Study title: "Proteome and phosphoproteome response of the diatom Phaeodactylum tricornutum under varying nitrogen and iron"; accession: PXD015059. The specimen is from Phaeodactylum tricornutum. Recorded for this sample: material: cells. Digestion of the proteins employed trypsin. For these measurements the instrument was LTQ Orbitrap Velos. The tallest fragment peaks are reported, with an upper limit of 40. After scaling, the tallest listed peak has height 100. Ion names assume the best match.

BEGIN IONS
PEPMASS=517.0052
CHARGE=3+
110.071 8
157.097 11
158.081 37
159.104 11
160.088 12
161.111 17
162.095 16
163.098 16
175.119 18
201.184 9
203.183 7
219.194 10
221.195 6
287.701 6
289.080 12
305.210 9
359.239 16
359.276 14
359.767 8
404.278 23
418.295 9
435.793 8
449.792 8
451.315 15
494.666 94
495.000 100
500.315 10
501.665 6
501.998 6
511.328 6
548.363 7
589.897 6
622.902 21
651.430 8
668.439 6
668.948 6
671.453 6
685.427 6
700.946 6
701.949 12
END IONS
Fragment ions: b2++ at 287.701 | tag ion at 305.210 | b1 at 418.295 | b5++ at 449.792 | y1 at 451.315 | b6++ at 500.315 | precursor-NH3+++ at 511.328 | y3 at 651.430 | b3-NH3 at 685.427
Ranked matches:
1. (itraq8)-LRQPVTVK(itraq8): good, 90%
Mods: an iTRAQ 8-plex tag on the N-terminus and an iTRAQ 8-plex tag on K8
Elemental formula: C56[13C]14H125N19[15N]2O17
Monoisotopic mass: 1547.9973 Da
Precursor error: -2.3 ppm
Intensity explained: 13%
Cleavages seen: 5 of 7
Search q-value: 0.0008
Protein: Large ribosomal subunit protein uL15/eL18 domain-containing protein (PTTT1_LOCUS8584, A0A8J9TFK5)
Species: Phaeodactylum tricornutum
Measured neutral mass: 1547.994 Da
Residues whose order the peaks leave open: Q3-V5